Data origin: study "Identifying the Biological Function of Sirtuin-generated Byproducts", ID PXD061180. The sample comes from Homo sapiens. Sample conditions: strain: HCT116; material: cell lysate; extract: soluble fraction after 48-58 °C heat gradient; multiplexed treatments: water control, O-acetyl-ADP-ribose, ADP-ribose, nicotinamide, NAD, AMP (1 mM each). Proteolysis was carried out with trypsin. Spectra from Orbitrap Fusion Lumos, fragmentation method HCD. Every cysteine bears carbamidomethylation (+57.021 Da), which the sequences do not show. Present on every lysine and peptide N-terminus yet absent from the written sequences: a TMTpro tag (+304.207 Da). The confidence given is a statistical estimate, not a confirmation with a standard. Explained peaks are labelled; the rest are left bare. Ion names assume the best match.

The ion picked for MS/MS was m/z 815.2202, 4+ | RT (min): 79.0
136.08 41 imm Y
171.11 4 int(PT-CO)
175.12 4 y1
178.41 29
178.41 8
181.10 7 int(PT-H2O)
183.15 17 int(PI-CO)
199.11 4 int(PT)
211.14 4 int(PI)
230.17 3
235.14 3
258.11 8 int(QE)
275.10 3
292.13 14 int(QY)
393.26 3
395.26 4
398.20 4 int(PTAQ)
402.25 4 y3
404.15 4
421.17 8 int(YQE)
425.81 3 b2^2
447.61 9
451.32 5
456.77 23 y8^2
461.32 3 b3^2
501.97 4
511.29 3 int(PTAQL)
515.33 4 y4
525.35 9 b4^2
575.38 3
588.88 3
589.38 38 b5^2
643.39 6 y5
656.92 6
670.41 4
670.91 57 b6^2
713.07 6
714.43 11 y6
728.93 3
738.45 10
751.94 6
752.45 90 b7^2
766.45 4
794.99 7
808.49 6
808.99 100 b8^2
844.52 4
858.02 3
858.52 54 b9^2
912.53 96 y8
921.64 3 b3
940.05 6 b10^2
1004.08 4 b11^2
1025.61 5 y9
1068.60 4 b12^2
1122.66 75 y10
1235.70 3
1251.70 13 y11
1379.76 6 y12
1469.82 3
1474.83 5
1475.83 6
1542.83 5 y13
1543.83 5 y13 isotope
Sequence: KLAQQYYLVYQEPIPTAQLVQR [secure, 99%]
Elemental formula: C139[13C]14H243N33[15N]4O40
Theoretical neutral mass: 3256.8469 Da
Cleavages seen: 18 of 21
Protein: Proteasome subunit alpha type-2 (PSMA2, P25787)
Organism: Homo sapiens
Observed mass: 3256.852 Da